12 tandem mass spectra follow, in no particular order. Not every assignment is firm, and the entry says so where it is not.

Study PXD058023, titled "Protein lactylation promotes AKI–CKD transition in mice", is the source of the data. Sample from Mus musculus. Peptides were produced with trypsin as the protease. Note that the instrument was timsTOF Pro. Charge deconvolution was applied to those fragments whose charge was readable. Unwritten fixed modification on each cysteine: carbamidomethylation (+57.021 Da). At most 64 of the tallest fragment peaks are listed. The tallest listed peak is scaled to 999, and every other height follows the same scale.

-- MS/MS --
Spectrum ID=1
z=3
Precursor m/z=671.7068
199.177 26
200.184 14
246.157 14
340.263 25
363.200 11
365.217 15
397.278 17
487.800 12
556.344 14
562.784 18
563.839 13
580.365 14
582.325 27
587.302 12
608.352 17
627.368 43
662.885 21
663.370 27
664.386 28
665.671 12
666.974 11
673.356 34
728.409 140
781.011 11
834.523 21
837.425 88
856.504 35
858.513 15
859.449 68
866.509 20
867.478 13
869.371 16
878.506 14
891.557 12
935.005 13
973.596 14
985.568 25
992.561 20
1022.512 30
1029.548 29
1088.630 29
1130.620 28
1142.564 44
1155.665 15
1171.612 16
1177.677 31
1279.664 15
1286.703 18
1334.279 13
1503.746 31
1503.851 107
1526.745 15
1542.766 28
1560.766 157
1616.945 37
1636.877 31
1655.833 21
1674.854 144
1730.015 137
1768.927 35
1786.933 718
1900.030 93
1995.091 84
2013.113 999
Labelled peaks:
627.37 y5
728.41 y6
859.45 y7
1022.51 y8
1279.66 y11
1503.75 y13
1560.77 y14
837.43 y15²⁺
1786.93 y16
1900.03 y17
340.26 b3
1636.88 b15
1542.77 y14-H2O
1655.83 y15-H2O
1768.93 y16-H2O
973.60 b10-H2O
199.18 a2
2013.11 parent
397.28 internal-ILIG
Matches: {"LILIGHSVGTYMTLHVMK": "high"}
Theoretical neutral mass: 2012.0951 Da
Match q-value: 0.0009
Residues whose order the peaks leave open: H6-S7, V8-T10, L14-H15, V16-K18

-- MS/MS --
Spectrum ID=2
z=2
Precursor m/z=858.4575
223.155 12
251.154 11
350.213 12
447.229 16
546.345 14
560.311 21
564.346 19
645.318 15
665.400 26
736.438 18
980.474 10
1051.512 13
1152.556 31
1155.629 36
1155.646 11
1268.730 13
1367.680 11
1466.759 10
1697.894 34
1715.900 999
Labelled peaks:
645.32 y5
447.23 y7²⁺
980.47 y8
1051.51 y9
1152.56 y10
251.15 b2
350.21 b3
564.35 b5
665.40 b6
736.44 b7
546.35 b5-H2O
223.16 a2
1715.90 parent
Matches: {"HLVTLTASTFTFSYK": "fairly high"}
Theoretical neutral mass: 1714.8930 Da
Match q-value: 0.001
Residues whose order the peaks leave open: H1-L2, T4-L5, T9-F10, T11-K15

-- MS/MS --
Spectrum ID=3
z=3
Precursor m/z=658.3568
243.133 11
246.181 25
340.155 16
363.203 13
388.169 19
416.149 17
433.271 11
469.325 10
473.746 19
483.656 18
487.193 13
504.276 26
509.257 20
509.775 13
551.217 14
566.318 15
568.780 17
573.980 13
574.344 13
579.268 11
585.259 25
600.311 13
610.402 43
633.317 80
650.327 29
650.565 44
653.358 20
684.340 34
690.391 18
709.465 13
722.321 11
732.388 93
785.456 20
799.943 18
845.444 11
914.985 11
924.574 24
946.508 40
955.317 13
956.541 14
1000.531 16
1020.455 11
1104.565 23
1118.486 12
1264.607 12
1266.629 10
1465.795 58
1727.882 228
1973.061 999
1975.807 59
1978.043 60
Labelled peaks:
246.18 y2
845.44 y7
946.51 y8
473.75 y8²⁺
1104.57 y10
1264.61 y11
610.40 b5
709.47 b6
956.54 b8
1465.80 b13
1727.88 b15
1973.06 parent
487.19 internal-HSFD
Matches: {"RLQVIVCSATLHSFDVK": "high"}
Theoretical neutral mass: 1972.0564 Da
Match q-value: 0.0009
Residues whose order the peaks leave open: R1-I5, L11-S13, F14-D15, V16-K17

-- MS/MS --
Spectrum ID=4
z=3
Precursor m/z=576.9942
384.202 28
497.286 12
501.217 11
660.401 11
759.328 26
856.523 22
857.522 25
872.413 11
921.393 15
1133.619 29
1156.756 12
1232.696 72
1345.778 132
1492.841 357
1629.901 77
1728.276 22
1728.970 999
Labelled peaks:
1133.62 y10
1232.70 y11
1345.78 y12
1492.84 y13
1629.90 y14
384.20 b3
497.29 b4
1728.97 parent
Matches: {"VHFIVGYAIMRPGLR": "fairly high"}
Theoretical neutral mass: 1727.9658 Da
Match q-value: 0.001
Residues whose order the peaks leave open: G6-R15

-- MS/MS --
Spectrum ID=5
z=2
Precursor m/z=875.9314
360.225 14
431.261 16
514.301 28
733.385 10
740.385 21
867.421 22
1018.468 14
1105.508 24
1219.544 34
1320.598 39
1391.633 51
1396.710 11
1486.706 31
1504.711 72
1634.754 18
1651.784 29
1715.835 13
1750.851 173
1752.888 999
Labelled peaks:
1391.63 y13
1504.71 y14
1651.78 y15
360.23 b3
1486.71 y14-H2O
1634.75 y15-NH3
867.42 parent-NH3²⁺
1750.85 parent
Matches: {"VFLGEDAEEEVGTLSR": "low"}

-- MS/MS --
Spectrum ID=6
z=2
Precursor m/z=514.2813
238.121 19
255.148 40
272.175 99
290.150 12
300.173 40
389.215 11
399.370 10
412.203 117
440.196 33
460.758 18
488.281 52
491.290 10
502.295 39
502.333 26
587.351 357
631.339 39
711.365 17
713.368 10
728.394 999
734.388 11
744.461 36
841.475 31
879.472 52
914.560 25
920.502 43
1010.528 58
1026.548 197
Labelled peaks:
290.15 y2
389.22 y3
502.30 y4
631.34 y5
728.39 y6
841.48 y7
300.17 b2
711.37 y6-NH3
272.18 a2
Matches: {"WLPELVDR": "high"}
Theoretical neutral mass: 1026.5498 Da
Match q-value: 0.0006
Residues whose order the peaks leave open: D7-R8

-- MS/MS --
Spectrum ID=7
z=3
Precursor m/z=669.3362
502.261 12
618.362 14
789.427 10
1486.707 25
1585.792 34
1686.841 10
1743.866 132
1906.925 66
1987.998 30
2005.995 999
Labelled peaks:
618.36 y5
789.43 y7
1486.71 y12
1585.79 y13
1686.84 y14
1743.87 y15
1906.93 y16
502.26 b5-H2O
2006.00 parent
Matches: {"VYGTVYHM(ox)IHGNPFNLK": "fairly high"}
Theoretical neutral mass: 2004.9880 Da
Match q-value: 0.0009
Residues whose order the peaks leave open: Y6-H10, G11-N12, P13-K17

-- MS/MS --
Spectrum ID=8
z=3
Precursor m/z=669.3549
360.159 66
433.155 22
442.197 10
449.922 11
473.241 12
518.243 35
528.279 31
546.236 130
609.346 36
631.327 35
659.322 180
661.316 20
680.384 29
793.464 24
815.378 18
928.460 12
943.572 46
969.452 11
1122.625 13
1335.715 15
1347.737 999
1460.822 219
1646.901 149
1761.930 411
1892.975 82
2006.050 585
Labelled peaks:
609.35 y5
680.38 y6
793.46 y7
1122.63 y10
1347.74 y12
1460.82 y13
1646.90 y14
1761.93 y15
1892.98 y16
360.16 b3
546.24 b4
659.32 b5
518.24 a4
631.33 a5
2006.05 parent
433.16 internal-MDW
Matches: {"IMDWLPQTDLLAHPSIR": "high"}
Theoretical neutral mass: 2005.0455 Da
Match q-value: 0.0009
Residues whose order the peaks leave open: P6-Q7, T8-L10, H13-R17

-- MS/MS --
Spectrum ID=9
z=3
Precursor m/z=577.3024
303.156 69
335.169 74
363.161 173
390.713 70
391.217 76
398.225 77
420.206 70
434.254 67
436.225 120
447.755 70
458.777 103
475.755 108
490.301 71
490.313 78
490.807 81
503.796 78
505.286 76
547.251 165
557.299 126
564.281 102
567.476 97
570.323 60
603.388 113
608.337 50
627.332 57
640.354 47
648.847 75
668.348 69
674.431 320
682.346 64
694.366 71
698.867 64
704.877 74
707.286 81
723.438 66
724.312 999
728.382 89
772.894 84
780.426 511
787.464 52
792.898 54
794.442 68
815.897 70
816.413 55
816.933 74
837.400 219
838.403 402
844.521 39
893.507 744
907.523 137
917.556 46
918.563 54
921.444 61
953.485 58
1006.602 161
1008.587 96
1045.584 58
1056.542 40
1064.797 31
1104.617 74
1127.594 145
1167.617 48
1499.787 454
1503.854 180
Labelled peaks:
335.17 y3
436.23 y4
564.28 y5
724.31 y6
837.40 y7
1499.79 y12
780.43 b6
390.71 b6²⁺
893.51 b7
1006.60 b8
503.80 b8²⁺
547.25 y5-NH3
707.29 y6-NH3
Matches: {"VMLHWLLLCQTGMK": "high"}
Theoretical neutral mass: 1728.8878 Da
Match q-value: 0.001
Residues whose order the peaks leave open: V1-M2, L3-L6, G12-K14

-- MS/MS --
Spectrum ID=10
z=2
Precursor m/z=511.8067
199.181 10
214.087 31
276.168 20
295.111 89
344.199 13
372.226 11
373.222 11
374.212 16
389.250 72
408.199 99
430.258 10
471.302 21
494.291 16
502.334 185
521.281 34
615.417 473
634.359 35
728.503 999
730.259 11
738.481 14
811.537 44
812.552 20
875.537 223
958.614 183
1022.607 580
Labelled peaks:
276.17 y2
389.25 y3
502.33 y4
615.42 y5
728.50 y6
875.54 y7
295.11 b2
408.20 b3
521.28 b4
634.36 b5
372.23 y3-NH3
811.54 y7-CH4SO
344.20 b3-CH4SO
1022.61 parent
374.21 internal-M(ox)IL
Matches: {"FM(ox)ILLLTR": "high"}
Theoretical neutral mass: 1021.5994 Da
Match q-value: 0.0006
Residues whose order the peaks leave open: T7-R8

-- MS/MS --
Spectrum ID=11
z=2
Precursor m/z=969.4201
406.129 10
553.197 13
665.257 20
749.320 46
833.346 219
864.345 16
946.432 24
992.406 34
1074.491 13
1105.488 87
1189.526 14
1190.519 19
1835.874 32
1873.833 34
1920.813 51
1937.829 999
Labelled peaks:
1105.49 y9
406.13 b3
833.35 b7
1937.83 parent
Matches: {"EM(ox)EQAVEQCGRENDVK": "low"}

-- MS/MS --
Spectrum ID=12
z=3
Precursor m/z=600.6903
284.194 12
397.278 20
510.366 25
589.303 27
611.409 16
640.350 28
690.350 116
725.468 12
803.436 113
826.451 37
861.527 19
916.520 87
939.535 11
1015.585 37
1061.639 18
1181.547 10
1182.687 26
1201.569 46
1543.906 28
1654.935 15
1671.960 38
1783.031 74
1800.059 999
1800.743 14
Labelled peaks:
640.35 y5
826.45 y7
939.54 y8
1543.91 y13
1671.96 y14
861.53 b7
1061.64 b9
1654.94 y14-NH3
1800.06 parent
Matches: {"KQLQLLHLSVSLQHR": "fairly high"}
Theoretical neutral mass: 1799.0530 Da
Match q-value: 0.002
Residues whose order the peaks leave open: L3-H7, S11-R15